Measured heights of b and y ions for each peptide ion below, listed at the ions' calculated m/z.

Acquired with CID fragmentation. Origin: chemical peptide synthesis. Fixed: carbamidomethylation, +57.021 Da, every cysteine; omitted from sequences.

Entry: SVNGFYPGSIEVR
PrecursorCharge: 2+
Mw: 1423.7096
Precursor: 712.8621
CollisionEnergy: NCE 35
mass_to_charge: [1250.605, 1238.616, 1151.537, 1124.573, 1067.552, 1022.494, 920.484, 909.410, 822.378, 765.357, 757.420, 669.346, 668.304, 660.367, 619.812, 603.346, 562.790, 534.280, 516.314, 505.241, 460.745, 403.230, 379.214, 358.172, 301.151, 274.187]
h: [2, 3, 3, 8, 7, 3, 58, 2, 1, 1, 100, 4, 17, 5, 22, 2, 1, 2, 3, 6, 4, 6, 1, 2, 1, 3]
assignment: ["b12", "y11", "b11", "y10", "y9", "b10", "y8", "b9", "b8", "b7", "y7", "y12++", "b6", "y6", "y11++", "y5", "y10++", "y9++", "y4", "b5", "y8++", "y3", "y7++", "b4", "b3", "y2"]

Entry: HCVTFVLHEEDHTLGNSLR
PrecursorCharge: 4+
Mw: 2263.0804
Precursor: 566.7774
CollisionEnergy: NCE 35
mass_to_charge: [1367.605, 1252.578, 1141.560, 1123.535, 1012.517, 994.493, 945.434, 934.469, 897.490, 888.412, 883.945, 857.434, 810.410, 803.359, 760.876, 760.431, 752.836, 744.350, 709.681, 704.334, 684.306, 659.635, 659.383, 656.338, 645.281, 635.805, 630.625, 626.793, 623.315, 592.611, 589.632, 571.283, 562.271, 546.299, 540.609, 535.909, 507.587, 506.762, 502.226, 498.213, 497.750, 489.278, 469.892, 456.540, 449.249, 429.221, 424.206, 418.197, 397.165, 381.191, 380.719, 375.235, 375.183, 372.679, 338.177, 332.169, 330.195, 323.144, 298.097, 288.203, 273.653, 249.610, 245.143, 199.086, 188.121, 175.119]
h: [1, 1, 1, 1, 1, 1, 1, 7, 1, 1, 3, 20, 5, 3, 25, 25, 34, 39, 29, 100, 29, 41, 41, 25, 22, 18, 1, 50, 3, 9, 2, 1, 3, 74, 6, 57, 10, 8, 44, 38, 38, 12, 17, 1, 8, 2, 1, 1, 3, 3, 8, 4, 4, 4, 1, 1, 2, 1, 13, 2, 1, 3, 1, 1, 1, 2]
assignment: ["b11", "b10", "y10", "b9", "y9", "b8", "b16++", "y16++", "y8", "b15++", "y15++", "b7", "y14++", "b13++", "y13++", "y7", "b12++", "b6", "y18+++", "y12++", "b11++", "b17+++", "y6", "y17+++", "b5", "y11++", "b16+++", "b10++", "y16+++", "b15+++", "y15+++", "y10++", "b9++", "y5", "y14+++", "b13+++", "y13+++", "y9++", "b12+++", "b4", "b8++", "y4", "y12+++", "b11+++", "y8++", "b7++", "y11+++", "b10+++", "b3", "y10+++", "y7++", "y3", "b9+++", "b6++", "y9+++", "b8+++", "y6++", "b5++", "b2", "y2", "y5++", "b4++", "y4++", "b3++", "y3++", "y1"]

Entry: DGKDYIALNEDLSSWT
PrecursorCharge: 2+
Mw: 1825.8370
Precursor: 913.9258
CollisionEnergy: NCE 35
mass_to_charge: [1707.786, 1526.701, 1521.707, 1434.675, 1411.674, 1347.643, 1248.611, 1234.559, 1135.527, 1119.532, 1064.490, 990.489, 951.405, 876.446, 856.412, 854.397, 837.362, 827.902, 763.362, 761.357, 708.320, 692.325, 674.325, 617.783, 593.293, 579.241, 560.269, 480.209, 416.178, 393.177, 306.145, 301.151]
h: [1, 2, 18, 17, 2, 24, 10, 10, 59, 20, 28, 18, 43, 100, 5, 47, 20, 4, 46, 5, 7, 92, 11, 1, 4, 12, 2, 5, 7, 4, 6, 2]
assignment: ["b15", "y13", "b14", "b13", "y12", "b12", "y11", "b11", "y10", "b10", "y9", "b9", "y8", "b8", "y15++", "b15++", "y7", "y14++", "b7", "b14++", "y6", "b6", "b12++", "b11++", "y5", "b5", "b10++", "y4", "b4", "y3", "y2", "b3"]

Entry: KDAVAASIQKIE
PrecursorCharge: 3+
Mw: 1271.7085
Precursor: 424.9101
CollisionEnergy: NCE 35
mass_to_charge: [1012.579, 884.484, 788.451, 756.425, 717.414, 643.341, 630.382, 572.814, 563.335, 556.309, 517.298, 506.793, 485.272, 442.745, 414.235, 394.729, 389.239, 378.716, 359.211, 322.174, 315.695, 278.658, 261.145, 259.153, 244.129, 243.140, 195.123, 158.087, 148.060]
h: [1, 1, 1, 3, 4, 17, 7, 3, 100, 16, 77, 12, 8, 11, 4, 5, 16, 17, 21, 6, 13, 4, 5, 5, 1, 1, 1, 1, 20]
assignment: ["b10", "b9", "y7", "b8", "y6", "b7", "y5", "y11++", "b11++", "b6", "y4", "b10++", "b5", "b9++", "b4", "y7++", "y3", "b8++", "y6++", "b7++", "y5++", "b6++", "y2", "y4++", "b2", "b5++", "y3++", "b3++", "y1"]

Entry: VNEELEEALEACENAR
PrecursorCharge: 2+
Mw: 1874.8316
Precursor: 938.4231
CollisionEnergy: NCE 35
mass_to_charge: [1701.727, 1662.728, 1630.690, 1533.685, 1516.647, 1404.642, 1387.605, 1291.558, 1227.574, 1162.516, 1156.537, 1033.473, 1027.494, 962.436, 914.410, 888.889, 849.352, 843.373, 767.346, 720.309, 714.330, 649.272, 585.288, 517.240, 489.242, 472.204, 360.199, 343.161]
h: [6, 1, 4, 4, 6, 9, 17, 23, 50, 23, 59, 36, 48, 48, 34, 2, 100, 13, 2, 96, 9, 81, 8, 1, 21, 3, 9, 1]
assignment: ["b15", "y14", "b14", "y13", "b13", "y12", "b12", "y11", "b11", "y10", "b10", "y9", "b9", "y8", "b8", "y15++", "y7", "b7", "y13++", "y6", "b6", "y5", "b5", "y9++", "y4", "b4", "y3", "b3"]

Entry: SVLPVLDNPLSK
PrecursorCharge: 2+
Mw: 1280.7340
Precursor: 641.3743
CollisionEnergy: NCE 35
mass_to_charge: [1135.636, 1095.641, 1048.604, 982.557, 935.520, 885.504, 838.467, 786.436, 724.424, 673.352, 609.397, 597.858, 558.325, 548.324, 496.313, 491.782, 444.282, 443.256, 397.245, 347.229, 337.179, 300.192, 234.145, 187.108]
h: [1, 4, 1, 49, 1, 2, 1, 10, 2, 10, 6, 1, 3, 56, 2, 100, 2, 1, 1, 1, 1, 11, 1, 3]
assignment: ["b11", "y10", "b10", "y9", "b9", "y8", "b8", "y7", "b7", "y6", "b6", "y11++", "y5", "y10++", "b5", "y9++", "y4", "y8++", "b4", "y3", "y6++", "b3", "y2", "b2"]

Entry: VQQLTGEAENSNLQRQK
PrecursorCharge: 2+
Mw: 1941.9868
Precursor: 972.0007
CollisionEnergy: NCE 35
mass_to_charge: [1796.889, 1715.867, 1668.830, 1587.808, 1512.729, 1474.724, 1384.670, 1373.677, 1316.655, 1271.586, 1187.613, 1157.543, 1116.576, 1070.511, 987.533, 956.468, 898.948, 873.490, 858.437, 834.919, 827.426, 794.408, 786.458, 756.389, 737.866, 687.342, 672.415, 658.831, 627.346, 594.310, 570.325, 559.331, 494.270, 469.277, 431.272, 356.193, 275.171]
h: [3, 9, 12, 20, 3, 70, 13, 78, 22, 3, 100, 9, 48, 4, 70, 15, 13, 45, 92, 7, 15, 24, 29, 16, 44, 9, 20, 4, 2, 5, 7, 29, 5, 12, 27, 21, 1]
assignment: ["b16", "y15", "b15", "y14", "b14", "y13", "b13", "y12", "y11", "b12", "y10", "b11", "y9", "b10", "y8", "b9", "b16++", "y7", "y15++", "b15++", "b8", "y14++", "y6", "b7", "y13++", "y12++", "y5", "y11++", "b6", "y10++", "b5", "y4", "y8++", "b4", "y3", "b3", "y2"]